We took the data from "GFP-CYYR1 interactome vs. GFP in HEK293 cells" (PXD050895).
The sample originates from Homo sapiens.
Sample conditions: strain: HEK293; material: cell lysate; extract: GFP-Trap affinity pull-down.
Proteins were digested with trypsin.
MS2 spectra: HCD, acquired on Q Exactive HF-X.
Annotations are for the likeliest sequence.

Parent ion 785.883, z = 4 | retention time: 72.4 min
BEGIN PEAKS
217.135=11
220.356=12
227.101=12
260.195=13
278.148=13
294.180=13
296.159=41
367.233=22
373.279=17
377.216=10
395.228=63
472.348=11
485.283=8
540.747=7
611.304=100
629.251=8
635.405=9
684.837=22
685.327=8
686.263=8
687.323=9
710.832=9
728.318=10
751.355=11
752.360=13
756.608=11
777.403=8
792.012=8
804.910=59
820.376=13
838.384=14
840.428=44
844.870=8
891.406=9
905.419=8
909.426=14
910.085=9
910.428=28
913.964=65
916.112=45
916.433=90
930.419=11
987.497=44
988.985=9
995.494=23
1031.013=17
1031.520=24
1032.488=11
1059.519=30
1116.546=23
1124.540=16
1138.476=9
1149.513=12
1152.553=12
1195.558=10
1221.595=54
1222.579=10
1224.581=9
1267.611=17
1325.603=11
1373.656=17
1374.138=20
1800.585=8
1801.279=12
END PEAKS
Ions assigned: 260.195 (y2); 278.148 (b3-H2O); 294.180 (int(PPV)); 296.159 (b3); 367.233 (a4); 373.279 (y3); 377.216 (b4-H2O); 395.228 (b4); 472.348 (y4); 635.405 (y5); 751.355 (b8); 804.910 (y13++); 820.376 (b9-H2O); 838.384 (b9); 840.428 (y14++); 909.426 (b10); 913.964 (y15++); 987.497 (y16++); 1031.013 (y17++); 1031.520 (y17++ iso1); 1059.519 (y18++); 1116.546 (y19++); 1149.513 (b13-H2O); 1267.611 (y23++); 1373.656 (y25++)
Rank 1: TPPVPDSGSANGSFFAPSRDMYSHYVLLK
Probability: 98%
Not ruled out: none close
Molecular formula: C142H210N36O43S | Theoretical neutral mass: 3139.5073 Da | Bonds covered: 16 of 28 | Protein match: Mid1-interacting protein 1 (MID1IP1, Q9NPA3) | Residues: 67-95 | Order not shown by the fragments: T1-P3, P5-D6, S7-G8, P17-H24, L28-K29